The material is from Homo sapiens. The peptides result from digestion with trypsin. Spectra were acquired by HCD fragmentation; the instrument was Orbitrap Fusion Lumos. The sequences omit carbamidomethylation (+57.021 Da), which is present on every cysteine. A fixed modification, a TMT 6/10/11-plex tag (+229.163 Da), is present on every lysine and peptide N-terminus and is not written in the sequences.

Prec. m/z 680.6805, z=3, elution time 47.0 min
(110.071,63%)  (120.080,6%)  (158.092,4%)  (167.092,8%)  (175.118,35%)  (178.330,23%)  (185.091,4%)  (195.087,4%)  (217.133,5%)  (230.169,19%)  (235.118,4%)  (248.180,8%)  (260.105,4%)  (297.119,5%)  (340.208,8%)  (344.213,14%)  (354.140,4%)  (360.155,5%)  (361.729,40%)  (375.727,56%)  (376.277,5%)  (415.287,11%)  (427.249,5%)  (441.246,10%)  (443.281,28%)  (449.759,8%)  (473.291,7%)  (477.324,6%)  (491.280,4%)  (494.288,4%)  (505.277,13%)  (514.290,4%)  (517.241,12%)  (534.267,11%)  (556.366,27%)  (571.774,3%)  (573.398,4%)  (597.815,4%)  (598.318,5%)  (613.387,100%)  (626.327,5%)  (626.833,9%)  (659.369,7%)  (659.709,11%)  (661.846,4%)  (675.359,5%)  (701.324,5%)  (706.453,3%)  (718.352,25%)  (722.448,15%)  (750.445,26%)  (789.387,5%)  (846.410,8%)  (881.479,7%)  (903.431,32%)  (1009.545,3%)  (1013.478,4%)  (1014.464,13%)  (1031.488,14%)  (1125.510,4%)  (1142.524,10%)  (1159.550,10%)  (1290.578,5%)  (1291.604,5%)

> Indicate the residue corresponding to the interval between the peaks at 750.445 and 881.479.
The match is methionine (M): gap 131.034, residue mass 131.040.

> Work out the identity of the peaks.
175.118 [y1] | 534.267 [y4] | 718.352 [y6] | 789.387 [y7] | 846.410 [y8] | 903.431 [y9] | 1031.488 [y10] | 1159.550 [y11] | 1290.578 [y12] | 344.213 [b1] | 443.281 [b2] | 556.366 [b3] | 613.387 [b4] | 750.445 [b5] | 375.727 [b5++] | 881.479 [b6] | 441.246 [b6++] | 1009.545 [b7] | 505.277 [b7++] | 597.815 [b9++] | 626.327 [b10++] | 661.846 [b11++] | 158.092 [y1-NH3] | 517.241 [y4-NH3] | 701.324 [y6-NH3] | 1013.478 [y10-H2O] | 1014.464 [y10-NH3] | 1142.524 [y11-NH3] | 415.287 [a2] | 722.448 [a5] | 167.092 [GH-CO internal] | 185.091 [PS internal] | 195.087 [GH internal] | 260.105 [MQ internal] | 360.155 [PFD internal] | 110.071 [Imm-H] | 120.080 [Imm-F] | 230.169 [intact tag] | 598.318 [b9++ M+1]

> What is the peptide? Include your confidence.
NVLGHMQQGGAPSPFDR [99%]

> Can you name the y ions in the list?
y1, y4, y6, y7, y8, y9, y10, y11 and y12.

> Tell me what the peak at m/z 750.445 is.
The peak at m/z 750.445 belongs to b5, i.e. the first 5 residues (NVLGH), charge 1+.